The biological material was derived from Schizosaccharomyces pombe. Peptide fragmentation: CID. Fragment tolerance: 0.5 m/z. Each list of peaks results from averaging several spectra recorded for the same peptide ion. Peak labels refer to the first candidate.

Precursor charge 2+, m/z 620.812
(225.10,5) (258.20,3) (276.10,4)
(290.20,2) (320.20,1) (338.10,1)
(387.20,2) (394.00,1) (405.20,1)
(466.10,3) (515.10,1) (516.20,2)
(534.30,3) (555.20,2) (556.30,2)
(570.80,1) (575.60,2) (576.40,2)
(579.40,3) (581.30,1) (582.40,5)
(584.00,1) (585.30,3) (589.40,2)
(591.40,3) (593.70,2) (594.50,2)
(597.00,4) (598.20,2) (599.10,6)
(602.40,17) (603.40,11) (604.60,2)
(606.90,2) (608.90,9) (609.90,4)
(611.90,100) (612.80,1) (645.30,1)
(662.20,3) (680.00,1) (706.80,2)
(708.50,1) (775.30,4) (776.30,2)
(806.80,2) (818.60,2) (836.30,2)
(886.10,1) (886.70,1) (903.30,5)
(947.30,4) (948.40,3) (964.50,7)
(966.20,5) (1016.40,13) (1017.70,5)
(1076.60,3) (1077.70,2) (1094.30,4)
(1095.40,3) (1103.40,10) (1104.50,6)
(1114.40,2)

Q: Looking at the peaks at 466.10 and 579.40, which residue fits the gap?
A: The difference is 113.30, which corresponds to leucine or isoleucine (L/I), residue mass 113.08.

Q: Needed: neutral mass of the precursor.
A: 1239.609 Da = 2 × (m/z − 1.00728).

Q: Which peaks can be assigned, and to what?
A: b2 225.10, y2-18 258.20, y2 276.10, y3-18 387.20, b4 466.10, y4 534.30, b5 579.40, prec-18^2 611.90, y5 662.20, y6 775.30, y6+i 776.30, y7 903.30, b8-18 947.30, y8 1016.40, b9-18 1076.60, b9-18+i 1077.70, b9 1094.30, b9+i 1095.40, y9 1103.40, y9+i 1104.50

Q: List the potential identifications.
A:
  HSLQLQEEEK (near certain)

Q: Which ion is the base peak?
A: The ion observed at m/z 611.90 is prec-18^2. It represents the whole peptide after loss of water.

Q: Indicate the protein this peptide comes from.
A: Bromodomain-containing protein C631.02 (SPAC631.02, Q9HGP4), residues 122 to 131.

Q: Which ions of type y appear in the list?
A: y2, y4, y5, y6, y7, y8 and y9.

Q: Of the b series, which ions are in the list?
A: b2, b4, b5 and b9.